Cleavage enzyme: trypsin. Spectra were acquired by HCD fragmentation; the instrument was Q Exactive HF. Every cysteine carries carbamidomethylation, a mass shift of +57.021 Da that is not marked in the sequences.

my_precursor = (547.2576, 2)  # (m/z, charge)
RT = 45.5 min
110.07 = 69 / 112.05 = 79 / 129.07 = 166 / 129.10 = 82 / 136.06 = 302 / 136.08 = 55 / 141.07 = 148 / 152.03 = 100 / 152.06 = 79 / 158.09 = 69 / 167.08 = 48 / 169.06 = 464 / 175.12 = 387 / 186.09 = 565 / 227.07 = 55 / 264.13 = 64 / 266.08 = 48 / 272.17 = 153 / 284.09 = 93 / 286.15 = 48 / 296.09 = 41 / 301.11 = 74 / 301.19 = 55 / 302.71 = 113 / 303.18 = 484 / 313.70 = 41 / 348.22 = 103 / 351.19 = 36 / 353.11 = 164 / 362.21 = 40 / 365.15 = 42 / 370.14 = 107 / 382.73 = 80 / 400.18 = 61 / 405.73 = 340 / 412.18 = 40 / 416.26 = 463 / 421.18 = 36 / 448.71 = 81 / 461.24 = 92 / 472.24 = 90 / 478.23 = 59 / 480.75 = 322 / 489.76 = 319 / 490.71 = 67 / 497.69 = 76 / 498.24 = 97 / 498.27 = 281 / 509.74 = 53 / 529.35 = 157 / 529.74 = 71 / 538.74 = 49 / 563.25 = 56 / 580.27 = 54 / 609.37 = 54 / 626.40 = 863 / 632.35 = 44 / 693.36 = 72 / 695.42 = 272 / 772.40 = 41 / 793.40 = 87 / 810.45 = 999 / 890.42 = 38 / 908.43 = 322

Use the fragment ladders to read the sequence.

Precursor (2+) at m/z 547.2576: neutral mass 1092.501 Da.

Stepping through the y ions from the C-terminus, beginning from water plus a proton (19.018):
y1 175.12: +156.10 = R
y2 303.18: +128.06 = Q
y3 416.26: +113.08 = L/I
y4 529.35: +113.09 = L/I
y5 626.40: +97.05 = P
y6 793.40: +167.00 = S(+79.97)
y7 908.43: +115.03 = D
Last y ion to MH+: 185.08 = perhaps A + N, or G + Q (order unknown)

Reading from the N-terminal end, the b series starts at a proton (1.007):
b2 186.09: +185.08 = perhaps A + N, or G + Q (order unknown)
b3 301.11: +115.02 = D

That gives [gap 185.08]DS(+79.97)PLLQR; these steps do not settle the rest. I and L are not distinguished.

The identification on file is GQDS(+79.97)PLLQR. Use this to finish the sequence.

185.08: GQ, 185.080 by calculation
The peptide's calculated mass is 1092.496 Da.

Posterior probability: 99%
Peaks accounted for: a_2 at 158.09, b_2-NH3 at 169.06, y_1 at 175.12, b_2 at 186.09, b_3-NH3 at 284.09, y_2-NH3 at 286.15, b_3 at 301.11, y_2 at 303.18, y_5 2+ at 313.70, y_6-H3PO4 2+ at 348.22, b_4-H3PO4 at 370.14, y_7-H3PO4 2+ at 405.73, y_3 at 416.26, precursor-H3PO4 2+ at 498.27, y_8-H2O 2+ at 509.74, y_4 at 529.35, precursor-NH3 2+ at 538.74, b_6-H3PO4 at 580.27, y_5-NH3 at 609.37, y_5 at 626.40, b_7-H3PO4 at 693.36, y_6-H3PO4 at 695.42, y_6 at 793.40, y_7-H3PO4 at 810.45, y_7-H2O at 890.42, y_7 at 908.43